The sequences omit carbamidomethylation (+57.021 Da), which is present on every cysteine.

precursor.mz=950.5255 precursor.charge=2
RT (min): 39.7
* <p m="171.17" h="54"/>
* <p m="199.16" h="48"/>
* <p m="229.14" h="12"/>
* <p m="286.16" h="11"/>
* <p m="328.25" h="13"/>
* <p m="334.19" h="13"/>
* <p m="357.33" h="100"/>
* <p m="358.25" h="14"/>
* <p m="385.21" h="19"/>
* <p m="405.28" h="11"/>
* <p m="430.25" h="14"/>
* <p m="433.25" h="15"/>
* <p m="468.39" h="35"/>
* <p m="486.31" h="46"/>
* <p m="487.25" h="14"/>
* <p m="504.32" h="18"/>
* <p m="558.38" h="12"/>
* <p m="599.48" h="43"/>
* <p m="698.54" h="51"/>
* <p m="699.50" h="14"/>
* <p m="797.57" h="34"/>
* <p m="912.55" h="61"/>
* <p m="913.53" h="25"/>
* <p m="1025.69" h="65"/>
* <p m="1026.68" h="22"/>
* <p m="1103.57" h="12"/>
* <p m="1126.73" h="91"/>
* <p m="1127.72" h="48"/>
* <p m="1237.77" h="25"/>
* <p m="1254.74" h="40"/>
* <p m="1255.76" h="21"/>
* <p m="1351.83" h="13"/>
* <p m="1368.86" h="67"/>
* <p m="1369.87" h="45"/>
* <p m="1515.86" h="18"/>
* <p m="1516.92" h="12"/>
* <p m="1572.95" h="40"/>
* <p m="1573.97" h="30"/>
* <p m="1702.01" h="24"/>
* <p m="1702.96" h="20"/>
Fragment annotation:
y3+ +PIK	357.33
y4+ +E	486.31
y5+ +I	599.48
y6+ +V	698.54
y7+ +V	797.57
y8+ +D	912.55
y9+ +L	1025.69
y10+ +T	1126.73
y11+ +Q	1254.74
y12+ +N	1368.86
y13+ +F	1515.86
y14+ +G	1572.95
y15+ +E	1702.01
b2+ +VV	199.16
b3+ +E	328.25
b4+ +G	385.21
b10+	1103.57
y11-NH3+	1237.77
y12-NH3+	1351.83
a2+	171.17
a5+	504.32
y3+ 13C	358.25
y4+ 13C	487.25
y6+ 13C	699.50
y8+ 13C	913.53
y9+ 13C	1026.68
y10+ 13C	1127.72
y11+ 13C	1255.76
y12+ 13C	1369.87
y13+ 13C	1516.92
y14+ 13C	1573.97
y15+ 13C	1702.96
Putative peptide: VVEGFNQTLDVVIEPIK
Match confidence: 99%
Formula: C87H142N20O27 | Precursor error: +0.6 ppm | Explained intensity: 90% | Observed mass: 1899.036 Da | Stretches of unproven order: P15-K17

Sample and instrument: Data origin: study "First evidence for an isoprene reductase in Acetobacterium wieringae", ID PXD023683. Sample details: organism: enrichment culture (Acetobacterium wieringae and Comamonas sp.); material: cells; medium: H2/bicarbonate minimal medium; treatment: isoprene; time: 10 days. Digestion: trypsin. The peptide ions were fragmented by HCD; the mass spectrometer was Orbitrap Fusion Lumos. Fragment masses are of low resolution, good to about 0.5 m/z.